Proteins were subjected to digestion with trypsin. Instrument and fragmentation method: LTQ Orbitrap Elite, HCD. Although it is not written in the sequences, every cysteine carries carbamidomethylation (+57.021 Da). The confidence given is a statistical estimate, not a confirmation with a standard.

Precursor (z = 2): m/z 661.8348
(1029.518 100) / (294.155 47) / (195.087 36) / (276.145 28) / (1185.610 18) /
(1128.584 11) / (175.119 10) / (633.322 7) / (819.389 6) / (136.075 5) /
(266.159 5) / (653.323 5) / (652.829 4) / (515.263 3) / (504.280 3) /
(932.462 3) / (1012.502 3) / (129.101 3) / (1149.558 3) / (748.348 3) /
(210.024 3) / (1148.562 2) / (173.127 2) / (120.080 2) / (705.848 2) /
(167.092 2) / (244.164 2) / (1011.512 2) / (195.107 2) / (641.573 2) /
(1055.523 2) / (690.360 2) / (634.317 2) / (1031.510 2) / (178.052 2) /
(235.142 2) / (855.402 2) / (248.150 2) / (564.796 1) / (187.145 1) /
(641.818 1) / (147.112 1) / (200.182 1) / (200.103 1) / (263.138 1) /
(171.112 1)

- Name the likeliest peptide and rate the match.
  HGVPLADETLDR
Posterior probability: 0.99

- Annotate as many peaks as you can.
  - a2, 167.092
- y1, 175.119
- b2, 195.087
- a3, 266.159
- b3-H2O, 276.145
- b3, 294.155
- y4, 504.280
- y9^2+, 515.263
- y10^2+, 564.796
- y5, 633.322
- precursor-H2O^2+, 652.829
- precursor-NH3^2+, 653.323
- b7, 690.360
- y6, 748.348
- b8, 819.389
- y8, 932.462
- y9-H2O, 1011.512
- y9-NH3, 1012.502
- y9, 1029.518
- y10, 1128.584
- b11, 1148.562
- b11 iso1, 1149.558
- y11, 1185.610

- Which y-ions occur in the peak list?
  y1, y4, y5, y6, y8, y9, y10 and y11.